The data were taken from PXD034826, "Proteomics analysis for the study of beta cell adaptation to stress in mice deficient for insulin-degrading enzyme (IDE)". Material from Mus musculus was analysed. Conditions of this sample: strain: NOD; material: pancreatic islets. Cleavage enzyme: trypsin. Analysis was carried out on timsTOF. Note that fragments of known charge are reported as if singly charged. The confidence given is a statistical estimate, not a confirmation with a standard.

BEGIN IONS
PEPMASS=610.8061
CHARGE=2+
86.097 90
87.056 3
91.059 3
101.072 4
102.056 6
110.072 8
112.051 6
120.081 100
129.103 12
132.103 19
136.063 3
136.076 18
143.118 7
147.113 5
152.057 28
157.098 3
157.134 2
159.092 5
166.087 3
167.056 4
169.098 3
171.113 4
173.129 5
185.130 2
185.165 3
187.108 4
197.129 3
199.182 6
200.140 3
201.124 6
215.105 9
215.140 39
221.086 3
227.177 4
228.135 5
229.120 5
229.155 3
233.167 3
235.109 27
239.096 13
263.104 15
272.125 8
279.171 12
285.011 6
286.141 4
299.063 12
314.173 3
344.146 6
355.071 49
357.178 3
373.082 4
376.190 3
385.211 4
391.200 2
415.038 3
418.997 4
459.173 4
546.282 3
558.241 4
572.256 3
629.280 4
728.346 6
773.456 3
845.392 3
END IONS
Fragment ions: 132.103 [y1]; 279.171 [y2]; 215.105 [b2]; 314.173 [b3]; 558.241 [b5]; 728.346 [b7]; 376.190 [y3-H2O]; 187.108 [a2]; 272.125 [int. GVD]; 286.141 [int. DLG]; 344.146 [int. DVE]; 385.211 [int. DLGV]; 459.173 [int. DVED]; 86.097 [immonium L/I]; 102.056 [immonium E]; 120.081 [immonium F]
Top hit: VDVEDLGVDFL (fair, 75%)
Neutral mass: 1219.598 Da